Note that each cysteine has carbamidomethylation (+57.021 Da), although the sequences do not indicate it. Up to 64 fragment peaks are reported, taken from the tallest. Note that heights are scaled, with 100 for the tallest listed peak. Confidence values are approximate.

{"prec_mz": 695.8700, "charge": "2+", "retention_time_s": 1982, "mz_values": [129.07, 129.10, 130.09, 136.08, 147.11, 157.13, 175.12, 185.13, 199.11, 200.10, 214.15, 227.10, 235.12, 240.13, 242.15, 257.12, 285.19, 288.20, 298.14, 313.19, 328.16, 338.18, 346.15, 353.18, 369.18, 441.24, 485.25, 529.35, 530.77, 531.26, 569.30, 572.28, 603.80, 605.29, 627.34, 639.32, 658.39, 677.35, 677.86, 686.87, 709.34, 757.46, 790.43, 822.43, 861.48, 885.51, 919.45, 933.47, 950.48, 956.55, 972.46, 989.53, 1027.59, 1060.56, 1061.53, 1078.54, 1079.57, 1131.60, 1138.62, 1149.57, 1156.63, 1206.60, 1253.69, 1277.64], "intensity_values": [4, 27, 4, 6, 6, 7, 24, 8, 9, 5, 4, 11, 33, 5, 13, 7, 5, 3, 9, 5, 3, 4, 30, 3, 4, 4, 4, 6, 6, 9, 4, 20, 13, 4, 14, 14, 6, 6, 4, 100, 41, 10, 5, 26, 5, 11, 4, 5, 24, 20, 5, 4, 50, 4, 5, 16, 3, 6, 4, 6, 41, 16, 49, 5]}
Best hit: LAGAQQIHSFYR
Posterior probability: 90%
Theoretical neutral mass: 1389.7153 Da
Mass error: +7.3 ppm
Bond coverage: 11 of 11
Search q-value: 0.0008
Residues whose order the peaks leave open: none
Peak assignments:
129.07  int. AG
136.08  Imm-Y
157.13  a2
175.12  y1
185.13  b2
200.10  int. AQ
214.15  a3
242.15  b3
257.12  int. QQ
285.19  a4
313.19  b4
328.16  int. AQQ
338.18  y2
441.24  b5
485.25  y3
530.77  y8-H2O++
531.26  y8-NH3++
569.30  b6
572.28  y4
603.80  y10++
639.32  y11++
709.34  y5
822.43  y6
933.47  y7-NH3
950.48  y7
1061.53  y8-NH3
1078.54  y8
1149.57  y9
1206.60  y10
1277.64  y11
Further peaks fit a co-eluting peptide: HPEAAQVEQIIR [z=2] - b2 235.12, y2 288.20, y4 529.35, y5 658.39, y6 757.46, y7 885.51, y8 956.55, y9 1027.59, y10 1156.63, y11 1253.69

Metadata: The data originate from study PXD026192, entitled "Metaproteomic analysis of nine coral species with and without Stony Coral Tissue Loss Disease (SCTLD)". Sample details: organism: Meandrina meandrites; material: coral nubbin (tissue with skeleton). Enzyme: trypsin. Instrument = Orbitrap Fusion Lumos.